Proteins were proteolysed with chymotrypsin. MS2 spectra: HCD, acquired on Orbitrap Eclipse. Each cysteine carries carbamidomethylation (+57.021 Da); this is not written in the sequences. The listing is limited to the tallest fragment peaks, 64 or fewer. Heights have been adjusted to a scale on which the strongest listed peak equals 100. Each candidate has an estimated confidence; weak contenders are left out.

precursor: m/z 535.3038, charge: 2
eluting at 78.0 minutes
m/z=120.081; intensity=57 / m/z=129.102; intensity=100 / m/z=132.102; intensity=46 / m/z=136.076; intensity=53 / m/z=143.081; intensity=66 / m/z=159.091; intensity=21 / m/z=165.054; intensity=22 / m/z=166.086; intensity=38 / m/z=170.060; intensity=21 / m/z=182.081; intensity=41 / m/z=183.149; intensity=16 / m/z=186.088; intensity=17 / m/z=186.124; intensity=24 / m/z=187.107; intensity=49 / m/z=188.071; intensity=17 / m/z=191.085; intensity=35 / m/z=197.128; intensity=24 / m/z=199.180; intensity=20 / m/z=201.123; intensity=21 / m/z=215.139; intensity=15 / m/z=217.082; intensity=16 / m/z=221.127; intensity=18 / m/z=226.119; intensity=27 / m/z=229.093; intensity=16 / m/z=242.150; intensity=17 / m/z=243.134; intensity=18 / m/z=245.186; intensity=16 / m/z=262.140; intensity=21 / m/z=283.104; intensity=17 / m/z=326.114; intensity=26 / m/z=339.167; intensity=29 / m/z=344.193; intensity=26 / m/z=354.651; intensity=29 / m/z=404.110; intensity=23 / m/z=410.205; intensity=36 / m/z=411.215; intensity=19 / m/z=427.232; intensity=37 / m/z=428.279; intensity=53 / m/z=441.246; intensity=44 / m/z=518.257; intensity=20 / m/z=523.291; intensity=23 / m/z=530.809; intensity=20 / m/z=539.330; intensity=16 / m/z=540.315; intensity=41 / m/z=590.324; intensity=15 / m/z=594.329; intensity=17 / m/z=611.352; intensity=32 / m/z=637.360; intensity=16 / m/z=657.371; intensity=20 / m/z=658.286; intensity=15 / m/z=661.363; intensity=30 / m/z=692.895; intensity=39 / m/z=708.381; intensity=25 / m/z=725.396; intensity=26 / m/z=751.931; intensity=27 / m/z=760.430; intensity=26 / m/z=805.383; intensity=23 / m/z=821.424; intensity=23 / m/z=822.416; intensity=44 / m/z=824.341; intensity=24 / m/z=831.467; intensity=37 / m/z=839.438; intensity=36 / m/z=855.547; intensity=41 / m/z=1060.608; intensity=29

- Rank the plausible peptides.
  1. QINALANNVL, probability 99%

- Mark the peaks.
  132.102  y1
242.150  b2
339.167  b3-NH3
410.205  b4-NH3
427.232  b4
441.246  y4-H2O
523.291  b5-NH3
540.315  b5
594.329  b6-NH3
611.352  b6
725.396  b7
821.424  b8-H2O
822.416  b8-NH3
839.438  b8